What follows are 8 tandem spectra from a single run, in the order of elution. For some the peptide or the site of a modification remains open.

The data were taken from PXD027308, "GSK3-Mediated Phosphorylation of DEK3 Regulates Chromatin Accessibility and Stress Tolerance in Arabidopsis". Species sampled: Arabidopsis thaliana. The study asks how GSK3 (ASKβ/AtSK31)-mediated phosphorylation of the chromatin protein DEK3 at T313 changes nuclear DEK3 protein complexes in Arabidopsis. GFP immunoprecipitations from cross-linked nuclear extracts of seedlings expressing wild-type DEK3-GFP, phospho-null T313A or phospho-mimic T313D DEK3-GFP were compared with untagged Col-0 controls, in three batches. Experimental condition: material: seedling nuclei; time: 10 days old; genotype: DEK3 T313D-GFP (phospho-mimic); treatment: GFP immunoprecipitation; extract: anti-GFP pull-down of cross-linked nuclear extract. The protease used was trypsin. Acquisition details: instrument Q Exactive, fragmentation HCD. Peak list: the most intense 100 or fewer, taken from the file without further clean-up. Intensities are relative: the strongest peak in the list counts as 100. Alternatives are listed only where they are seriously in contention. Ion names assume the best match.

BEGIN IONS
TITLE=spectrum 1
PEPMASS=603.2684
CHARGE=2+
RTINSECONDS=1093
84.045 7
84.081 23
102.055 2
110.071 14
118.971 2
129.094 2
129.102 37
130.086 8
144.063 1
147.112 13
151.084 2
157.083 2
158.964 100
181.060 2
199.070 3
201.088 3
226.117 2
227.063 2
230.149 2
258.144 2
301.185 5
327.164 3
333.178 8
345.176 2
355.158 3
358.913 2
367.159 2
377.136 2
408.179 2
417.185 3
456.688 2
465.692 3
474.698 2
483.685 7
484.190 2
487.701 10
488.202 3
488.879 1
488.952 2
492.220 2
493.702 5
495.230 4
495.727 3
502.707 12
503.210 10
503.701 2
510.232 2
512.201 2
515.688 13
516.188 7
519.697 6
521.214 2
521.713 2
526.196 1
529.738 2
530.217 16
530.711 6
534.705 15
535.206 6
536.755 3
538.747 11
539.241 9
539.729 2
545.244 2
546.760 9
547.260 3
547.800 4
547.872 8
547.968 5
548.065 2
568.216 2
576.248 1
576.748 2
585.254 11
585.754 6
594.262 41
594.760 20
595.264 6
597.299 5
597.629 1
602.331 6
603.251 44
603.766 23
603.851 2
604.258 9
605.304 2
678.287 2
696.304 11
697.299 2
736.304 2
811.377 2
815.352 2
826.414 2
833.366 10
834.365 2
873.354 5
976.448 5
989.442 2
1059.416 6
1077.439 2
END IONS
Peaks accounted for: no assignments
Best candidate: no reliable match

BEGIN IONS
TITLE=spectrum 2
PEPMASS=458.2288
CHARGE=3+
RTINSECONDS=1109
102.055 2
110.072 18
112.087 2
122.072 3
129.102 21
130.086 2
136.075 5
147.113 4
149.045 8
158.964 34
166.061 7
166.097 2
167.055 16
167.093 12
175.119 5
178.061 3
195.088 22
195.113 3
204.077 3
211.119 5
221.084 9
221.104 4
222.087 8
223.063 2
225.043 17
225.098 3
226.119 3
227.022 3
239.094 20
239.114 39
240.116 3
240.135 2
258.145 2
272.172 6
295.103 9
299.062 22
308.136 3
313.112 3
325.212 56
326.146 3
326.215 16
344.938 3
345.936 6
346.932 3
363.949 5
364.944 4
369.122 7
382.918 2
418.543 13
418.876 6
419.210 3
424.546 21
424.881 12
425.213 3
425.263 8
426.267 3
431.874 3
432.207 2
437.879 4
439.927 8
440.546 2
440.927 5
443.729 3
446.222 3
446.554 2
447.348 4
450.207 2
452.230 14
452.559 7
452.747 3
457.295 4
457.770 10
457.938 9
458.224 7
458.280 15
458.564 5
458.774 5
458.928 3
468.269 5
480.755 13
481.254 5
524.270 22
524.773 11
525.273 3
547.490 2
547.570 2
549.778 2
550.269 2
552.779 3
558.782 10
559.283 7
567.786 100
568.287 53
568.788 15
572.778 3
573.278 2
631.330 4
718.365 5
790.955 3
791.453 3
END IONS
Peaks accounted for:
m/z 175.119: y1
m/z 272.172: y2
m/z 480.755: y9^2
m/z 524.270: y10^2
m/z 567.786: y11^2
m/z 424.546: y12^3
m/z 239.114: b2
m/z 326.146: b3
m/z 468.269: y4-NH3
m/z 631.330: y5-NH3
m/z 718.365: y6-NH3
m/z 443.729: y8-NH3^2
m/z 558.782: y11-H2O^2
m/z 221.104: b2-H2O
m/z 308.136: b3-H2O
m/z 211.119: a2
m/z 452.230: parent-H2O^3
m/z 226.119: GPA internal
m/z 110.072: H immonium
m/z 112.087: R-NH3 immonium
m/z 136.075: Y immonium
m/z 240.116: b2+i
m/z 424.881: y12^3+i
m/z 425.213: y12^3+2i
m/z 481.254: y9^2+i
m/z 524.773: y10^2+i
m/z 525.273: y10^2+2i
m/z 559.283: y11-H2O^2+i
m/z 568.287: y11^2+i
m/z 568.788: y11^2+2i
Best candidate: THSSGPASYGRPR
Est. probability: 0.99
Close rivals: none close

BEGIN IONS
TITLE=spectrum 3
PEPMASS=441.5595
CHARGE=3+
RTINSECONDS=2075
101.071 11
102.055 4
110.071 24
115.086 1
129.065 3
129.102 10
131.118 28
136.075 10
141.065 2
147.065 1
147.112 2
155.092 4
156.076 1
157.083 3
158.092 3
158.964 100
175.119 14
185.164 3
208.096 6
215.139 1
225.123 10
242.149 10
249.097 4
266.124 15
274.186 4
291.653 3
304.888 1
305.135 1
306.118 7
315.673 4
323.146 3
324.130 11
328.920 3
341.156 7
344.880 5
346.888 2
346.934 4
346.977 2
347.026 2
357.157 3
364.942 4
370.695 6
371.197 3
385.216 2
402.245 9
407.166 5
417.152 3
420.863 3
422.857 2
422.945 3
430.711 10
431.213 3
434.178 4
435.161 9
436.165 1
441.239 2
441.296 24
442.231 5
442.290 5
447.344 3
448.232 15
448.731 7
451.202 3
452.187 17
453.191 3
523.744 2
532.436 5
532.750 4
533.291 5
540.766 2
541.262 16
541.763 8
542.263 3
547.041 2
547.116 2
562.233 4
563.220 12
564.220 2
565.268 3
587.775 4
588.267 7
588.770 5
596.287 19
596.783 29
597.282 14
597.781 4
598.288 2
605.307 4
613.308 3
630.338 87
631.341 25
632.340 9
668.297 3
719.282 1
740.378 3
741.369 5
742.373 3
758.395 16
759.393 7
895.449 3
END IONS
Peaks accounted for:
m/z 175.119: y1
m/z 274.186: y2
m/z 402.245: y3
m/z 533.291: y4
m/z 630.338: y5
m/z 315.673: y5^2
m/z 758.395: y6
m/z 895.449: y7
m/z 448.232: y7^2
m/z 541.262: y9^2
m/z 242.149: b2
m/z 565.268: b5
m/z 158.092: y1-NH3
m/z 385.216: y3-NH3
m/z 613.308: y5-NH3
m/z 741.369: y6-NH3
m/z 532.750: y9-NH3^2
m/z 596.783: y10-NH3^2
m/z 225.123: b2-NH3
m/z 324.130: GQ(+0.98)H internal
m/z 357.157: QPM internal
m/z 452.187: QGQ(+0.98)H internal
m/z 101.071: Q immonium
m/z 110.071: H immonium
m/z 448.731: y7^2+i
m/z 453.191: QGQ(+0.98)H internal+i
m/z 541.763: y9^2+i
m/z 542.263: y9^2+2i
m/z 597.282: y10-NH3^2+i
m/z 597.781: y10-NH3^2+2i
m/z 598.288: y10-NH3^2+3i
m/z 631.341: y5+i
m/z 632.340: y5+2i
m/z 742.373: y6-NH3+i
m/z 759.393: y6+i
Best candidate: LQGQ(+0.98)HQPMQVR
Est. probability: 0.98
Close rivals: none close

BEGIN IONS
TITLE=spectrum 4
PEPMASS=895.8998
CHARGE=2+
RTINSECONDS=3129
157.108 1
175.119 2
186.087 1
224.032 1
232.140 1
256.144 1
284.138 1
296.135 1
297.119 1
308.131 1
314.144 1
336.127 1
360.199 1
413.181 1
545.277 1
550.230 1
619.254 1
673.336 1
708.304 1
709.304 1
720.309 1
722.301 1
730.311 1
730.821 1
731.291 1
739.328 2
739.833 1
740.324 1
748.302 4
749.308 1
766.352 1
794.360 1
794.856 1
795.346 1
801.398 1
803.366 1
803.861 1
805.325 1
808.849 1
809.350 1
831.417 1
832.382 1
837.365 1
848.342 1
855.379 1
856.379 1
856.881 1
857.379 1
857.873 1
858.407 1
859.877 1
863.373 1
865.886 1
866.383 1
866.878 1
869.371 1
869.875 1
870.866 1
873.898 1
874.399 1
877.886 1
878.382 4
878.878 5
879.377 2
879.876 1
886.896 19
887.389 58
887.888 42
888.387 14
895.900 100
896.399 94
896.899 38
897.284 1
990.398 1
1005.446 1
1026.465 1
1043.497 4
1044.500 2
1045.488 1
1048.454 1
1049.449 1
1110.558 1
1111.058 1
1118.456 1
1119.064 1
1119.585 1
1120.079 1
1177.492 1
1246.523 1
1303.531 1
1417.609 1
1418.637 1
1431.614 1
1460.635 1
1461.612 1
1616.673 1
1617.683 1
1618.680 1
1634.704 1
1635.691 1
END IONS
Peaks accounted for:
m/z 175.119: y1
m/z 232.140: y2
m/z 360.199: y3
m/z 545.277: y5
m/z 673.336: y6
m/z 801.398: y7
m/z 858.407: y8
m/z 1043.497: y10
m/z 739.328: y13^2
m/z 803.366: y14^2
m/z 186.087: b2
m/z 314.144: b3
m/z 748.302: b6
m/z 805.325: b7
m/z 990.398: b9
m/z 1118.456: b10
m/z 1246.523: b11
m/z 1303.531: b12
m/z 1616.673: b15
m/z 157.108: y1-H2O
m/z 1026.465: y10-NH3
m/z 1177.492: y11-NH3
m/z 1460.635: y13-NH3
m/z 730.821: y13-NH3^2
m/z 794.360: y14-H2O^2
m/z 296.135: b3-H2O
m/z 297.119: b3-NH3
m/z 720.309: a6
m/z 886.896: parent-H2O^2
m/z 887.389: parent-NH3^2
m/z 895.900: parent^2
m/z 256.144: PW-CO internal
m/z 284.138: PW internal
m/z 739.833: y13^2+i
m/z 749.308: b6+i
m/z 803.861: y14^2+i
m/z 887.888: parent-NH3^2+i
m/z 888.387: parent-NH3^2+2i
m/z 896.399: parent^2+i
m/z 896.899: parent^2+2i
m/z 1044.500: y10+i
m/z 1617.683: b15+i
m/z 1618.680: b15+2i
Best candidate: QGQPWEGQGQQGQQGR plus a sodium ion in place of a proton (+21.982 Da), site not determined
Est. probability: 0.40
Close rivals: something else (prob. 0.60)

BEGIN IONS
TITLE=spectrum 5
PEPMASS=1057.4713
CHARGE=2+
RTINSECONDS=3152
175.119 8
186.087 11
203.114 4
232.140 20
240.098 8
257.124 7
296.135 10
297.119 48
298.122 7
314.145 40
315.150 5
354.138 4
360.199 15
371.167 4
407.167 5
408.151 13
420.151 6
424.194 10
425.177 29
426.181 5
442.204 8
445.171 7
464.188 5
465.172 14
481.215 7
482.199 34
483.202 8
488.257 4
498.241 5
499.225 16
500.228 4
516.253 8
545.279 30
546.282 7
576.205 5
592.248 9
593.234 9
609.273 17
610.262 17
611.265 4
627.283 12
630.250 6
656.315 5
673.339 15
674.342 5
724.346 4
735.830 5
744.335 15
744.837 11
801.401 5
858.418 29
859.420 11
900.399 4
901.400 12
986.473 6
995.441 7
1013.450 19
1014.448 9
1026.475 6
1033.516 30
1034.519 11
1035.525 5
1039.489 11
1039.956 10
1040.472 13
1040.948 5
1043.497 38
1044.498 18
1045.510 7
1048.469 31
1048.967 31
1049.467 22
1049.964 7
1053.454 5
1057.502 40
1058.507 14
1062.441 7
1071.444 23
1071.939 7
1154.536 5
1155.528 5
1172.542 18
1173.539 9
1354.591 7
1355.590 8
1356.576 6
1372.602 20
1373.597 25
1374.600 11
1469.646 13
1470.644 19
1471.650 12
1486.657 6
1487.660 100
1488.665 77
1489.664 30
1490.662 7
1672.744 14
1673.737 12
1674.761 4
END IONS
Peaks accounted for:
m/z 175.119: y1
m/z 232.140: y2
m/z 360.199: y3
m/z 488.257: y4
m/z 545.279: y5
m/z 673.339: y6
m/z 801.401: y7
m/z 858.418: y8
m/z 986.473: y9
m/z 1043.497: y10
m/z 1172.542: y11
m/z 1487.660: y13
m/z 744.335: y13^2
m/z 1672.744: y15
m/z 186.087: b2
m/z 314.145: b3
m/z 442.204: b4
m/z 499.225: b5
m/z 627.283: b6
m/z 1071.444: b9
m/z 656.315: y6-NH3
m/z 1026.475: y10-NH3
m/z 1154.536: y11-H2O
m/z 1372.602: y12-H2O
m/z 1469.646: y13-H2O
m/z 1470.644: y13-NH3
m/z 296.135: b3-H2O
m/z 297.119: b3-NH3
m/z 424.194: b4-H2O
m/z 425.177: b4-NH3
m/z 481.215: b5-H2O
m/z 482.199: b5-NH3
m/z 609.273: b6-H2O
m/z 610.262: b6-NH3
m/z 1048.469: parent-H2O^2
m/z 257.124: QQ internal
m/z 371.167: GQQG internal
m/z 445.171: PW(+31.99)E internal
m/z 630.250: PW(+31.99)EGQ internal
m/z 298.122: b3-NH3+i
m/z 315.150: b3+i
m/z 426.181: b4-NH3+i
m/z 483.202: b5-NH3+i
m/z 500.228: b5+i
m/z 546.282: y5+i
m/z 611.265: b6-NH3+i
m/z 674.342: y6+i
m/z 744.837: y13^2+i
m/z 859.420: y8+i
m/z 1044.498: y10+i
m/z 1045.510: y10+2i
m/z 1048.967: parent-H2O^2+i
m/z 1049.467: parent-H2O^2+2i
m/z 1049.964: parent-H2O^2+3i
m/z 1173.539: y11+i
m/z 1373.597: y12-H2O+i
m/z 1374.600: y12-H2O+2i
m/z 1471.650: y13-NH3+i
m/z 1488.665: y13+i
m/z 1489.664: y13+2i
m/z 1490.662: y13+3i
m/z 1673.737: y15+i
Best candidate: QGQQGQPW(+31.99)EGQGQQGQQGR
Est. probability: 0.90
Close rivals: none close

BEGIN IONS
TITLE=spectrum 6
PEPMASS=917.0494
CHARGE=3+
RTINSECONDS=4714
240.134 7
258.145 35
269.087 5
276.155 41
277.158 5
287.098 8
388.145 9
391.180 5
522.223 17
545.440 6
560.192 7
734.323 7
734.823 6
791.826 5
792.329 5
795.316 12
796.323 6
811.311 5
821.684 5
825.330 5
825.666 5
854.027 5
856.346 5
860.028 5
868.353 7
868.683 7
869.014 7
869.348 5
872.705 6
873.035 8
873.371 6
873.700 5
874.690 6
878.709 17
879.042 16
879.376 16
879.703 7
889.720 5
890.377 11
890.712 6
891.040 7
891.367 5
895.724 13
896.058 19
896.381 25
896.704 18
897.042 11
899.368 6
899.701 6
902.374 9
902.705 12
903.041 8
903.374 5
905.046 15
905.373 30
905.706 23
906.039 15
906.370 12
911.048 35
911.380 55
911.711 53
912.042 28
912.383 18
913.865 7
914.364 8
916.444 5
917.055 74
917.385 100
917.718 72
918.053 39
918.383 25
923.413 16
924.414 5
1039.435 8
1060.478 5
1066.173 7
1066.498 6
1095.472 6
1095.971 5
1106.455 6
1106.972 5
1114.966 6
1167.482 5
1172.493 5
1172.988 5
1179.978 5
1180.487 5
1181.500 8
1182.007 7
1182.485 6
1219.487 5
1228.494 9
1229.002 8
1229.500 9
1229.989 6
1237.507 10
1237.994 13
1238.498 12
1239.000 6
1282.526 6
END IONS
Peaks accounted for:
m/z 276.155: y2
m/z 391.180: y3
m/z 522.223: y4
m/z 795.316: y7
m/z 923.413: y8
m/z 1167.482: y10
m/z 1282.526: y11
m/z 1095.472: y19^2
m/z 1181.500: y21^2
m/z 821.684: y22^3
m/z 878.709: y24^3
m/z 287.098: b3
m/z 388.145: b4
m/z 560.192: b6
m/z 734.323: b14^2
m/z 791.826: b15^2
m/z 856.346: b16^2
m/z 913.865: b17^2
m/z 1179.978: b22^2
m/z 1237.507: b23^2
m/z 258.145: y2-H2O
m/z 1172.493: y21-H2O^2
m/z 269.087: b3-H2O
m/z 1228.494: b23-H2O^2
m/z 911.048: parent-H2O^3
m/z 277.158: y2+i
m/z 734.823: b14^2+i
m/z 792.329: b15^2+i
m/z 796.323: y7+i
m/z 879.042: y24^3+i
m/z 879.376: y24^3+2i
m/z 879.703: y24^3+3i
m/z 911.380: parent-H2O^3+i
m/z 911.711: parent-H2O^3+2i
m/z 912.042: parent-H2O^3+3i
m/z 914.364: b17^2+i
m/z 924.414: y8+i
m/z 1095.971: y19^2+i
m/z 1172.988: y21-H2O^2+i
m/z 1180.487: b22^2+i
m/z 1182.007: y21^2+i
m/z 1229.002: b23-H2O^2+i
m/z 1229.500: b23-H2O^2+2i
Best candidate: DGNTGDIKEEGTLVDEDKGTDMDEK with a calcium ion in place of two protons (+37.947 Da); the site is not settled
Est. probability: 0.90
Close rivals: none close

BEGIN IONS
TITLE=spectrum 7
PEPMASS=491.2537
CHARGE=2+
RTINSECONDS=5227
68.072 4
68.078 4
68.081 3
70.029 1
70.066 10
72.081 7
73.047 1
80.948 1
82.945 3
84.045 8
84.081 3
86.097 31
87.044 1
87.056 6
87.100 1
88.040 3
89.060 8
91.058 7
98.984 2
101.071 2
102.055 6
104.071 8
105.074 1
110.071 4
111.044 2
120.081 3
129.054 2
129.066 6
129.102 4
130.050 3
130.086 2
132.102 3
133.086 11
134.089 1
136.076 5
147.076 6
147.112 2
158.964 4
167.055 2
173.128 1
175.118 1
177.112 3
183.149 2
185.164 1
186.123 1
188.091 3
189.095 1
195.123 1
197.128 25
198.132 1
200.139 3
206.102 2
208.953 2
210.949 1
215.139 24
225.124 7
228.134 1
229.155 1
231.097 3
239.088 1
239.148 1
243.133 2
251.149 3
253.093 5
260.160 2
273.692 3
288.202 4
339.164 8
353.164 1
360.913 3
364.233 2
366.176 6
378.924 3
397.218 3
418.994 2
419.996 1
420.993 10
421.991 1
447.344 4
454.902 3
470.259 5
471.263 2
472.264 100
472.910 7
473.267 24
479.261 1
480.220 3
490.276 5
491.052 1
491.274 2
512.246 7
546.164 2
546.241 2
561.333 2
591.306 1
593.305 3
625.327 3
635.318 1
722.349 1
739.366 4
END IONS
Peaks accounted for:
m/z 147.076: y1
m/z 260.160: y2
m/z 397.218: y3
m/z 512.246: y4
m/z 625.327: y5
m/z 739.366: y6
m/z 243.133: b2
m/z 470.259: b4
m/z 722.349: b6
m/z 129.066: y1-H2O
m/z 130.050: y1-NH3
m/z 225.124: b2-H2O
m/z 339.164: b3-H2O
m/z 353.164: b6-NH3^2
m/z 102.055: a1
m/z 215.139: a2
m/z 366.176: LDH internal
m/z 479.261: LDHL internal
m/z 480.220: NLDH internal
m/z 84.045: E-H2O immonium
m/z 86.097: L/I immonium
m/z 87.056: N immonium
m/z 88.040: D immonium
m/z 101.071: Q immonium
m/z 110.071: H immonium
m/z 87.100: L/I immonium+i
m/z 471.263: b4+i
Best candidate: EINLDHLQ
Est. probability: 0.85
Close rivals: something else (prob. 0.15)

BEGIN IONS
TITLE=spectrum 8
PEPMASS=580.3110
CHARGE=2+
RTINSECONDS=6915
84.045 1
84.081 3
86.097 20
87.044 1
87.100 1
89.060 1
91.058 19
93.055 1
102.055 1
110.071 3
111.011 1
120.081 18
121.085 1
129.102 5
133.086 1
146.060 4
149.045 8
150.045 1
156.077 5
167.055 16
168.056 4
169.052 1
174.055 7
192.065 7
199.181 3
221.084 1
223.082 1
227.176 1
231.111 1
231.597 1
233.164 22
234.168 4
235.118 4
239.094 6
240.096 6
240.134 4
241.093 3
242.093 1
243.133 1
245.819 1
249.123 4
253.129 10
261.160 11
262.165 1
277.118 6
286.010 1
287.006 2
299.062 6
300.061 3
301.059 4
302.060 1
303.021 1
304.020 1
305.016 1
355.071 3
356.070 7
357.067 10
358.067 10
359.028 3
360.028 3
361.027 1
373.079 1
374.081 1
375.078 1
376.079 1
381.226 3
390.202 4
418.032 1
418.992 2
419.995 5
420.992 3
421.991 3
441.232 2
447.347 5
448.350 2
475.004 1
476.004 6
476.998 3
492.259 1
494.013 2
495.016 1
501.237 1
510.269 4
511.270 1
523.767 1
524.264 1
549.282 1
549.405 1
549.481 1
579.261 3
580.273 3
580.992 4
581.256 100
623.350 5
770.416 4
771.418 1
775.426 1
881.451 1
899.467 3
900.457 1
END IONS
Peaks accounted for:
m/z 156.077: y1
m/z 253.129: y2
m/z 381.226: y3
m/z 510.269: y4
m/z 623.350: y5
m/z 770.416: y6
m/z 899.467: y7
m/z 523.767: y8^2
m/z 261.160: b2
m/z 390.202: b3
m/z 235.118: y2-H2O
m/z 492.259: y4-H2O
m/z 881.451: y7-H2O
m/z 441.232: y7-H2O^2
m/z 233.164: a2
m/z 84.045: E-H2O immonium
m/z 84.081: K-NH3 immonium
m/z 86.097: L/I immonium
m/z 102.055: E immonium
m/z 110.071: H immonium
m/z 120.081: F immonium
m/z 87.100: L/I immonium+i
m/z 121.085: F immonium+i
m/z 234.168: a2+i
m/z 262.165: b2+i
m/z 511.270: y4+i
m/z 524.264: y8^2+i
m/z 771.418: y6+i
Best candidate: LFEFLEKPH
Est. probability: 0.99
Close rivals: none close